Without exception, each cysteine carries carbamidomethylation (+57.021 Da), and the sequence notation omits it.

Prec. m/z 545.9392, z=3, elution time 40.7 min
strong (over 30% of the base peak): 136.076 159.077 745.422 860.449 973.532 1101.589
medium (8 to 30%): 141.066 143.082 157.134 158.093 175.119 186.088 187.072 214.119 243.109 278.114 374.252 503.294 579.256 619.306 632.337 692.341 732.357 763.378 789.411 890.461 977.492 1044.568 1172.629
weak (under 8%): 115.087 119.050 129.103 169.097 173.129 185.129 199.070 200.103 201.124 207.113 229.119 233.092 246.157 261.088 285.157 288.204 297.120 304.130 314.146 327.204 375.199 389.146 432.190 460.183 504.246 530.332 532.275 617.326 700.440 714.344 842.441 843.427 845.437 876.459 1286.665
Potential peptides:
* DAYNAGAIDLEEARK, probability 99%
Mods: none
Precursor error: +3.5 ppm
Matched intensity: 67%
Bond coverage: 11 of 14
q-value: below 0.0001
Labelled peaks: 129.103 y1-H2O, 136.076 imm Y, 157.134 AI-CO internal, 158.093 NA-CO internal, 159.077 a2, 185.129 AI internal, 186.088 NA internal, 187.072 b2, 200.103 AGA internal, 201.124 ID-CO internal, 229.119 ID internal, 243.109 NAG internal, 278.114 YN internal, 314.146 NAGA internal, 374.252 y3, 503.294 y4, 632.337 y5, 745.422 y6, 842.441 y7-H2O, 843.427 y7-NH3, 860.449 y7, 973.532 y8, 1044.568 y9, 1101.589 y10, 1172.629 y11, 1286.665 y12
Probable co-eluting peptide: AAAIAIGMTDR (2+), giving 143.082 b2, 175.119 y1, 214.119 b3, 327.204 b4, 579.256 y5, 692.341 y6, 763.378 y7, 876.459 y8

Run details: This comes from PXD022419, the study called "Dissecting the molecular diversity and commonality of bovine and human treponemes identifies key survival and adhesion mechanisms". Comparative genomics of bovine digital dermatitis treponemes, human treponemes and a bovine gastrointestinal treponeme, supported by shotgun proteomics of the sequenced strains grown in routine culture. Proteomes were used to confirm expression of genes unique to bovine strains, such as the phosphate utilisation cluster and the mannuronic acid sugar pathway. Sample details: organism: Treponema phagedenis; material: cell pellet. Cleavage enzyme: trypsin. For these measurements the instrument was Q Exactive.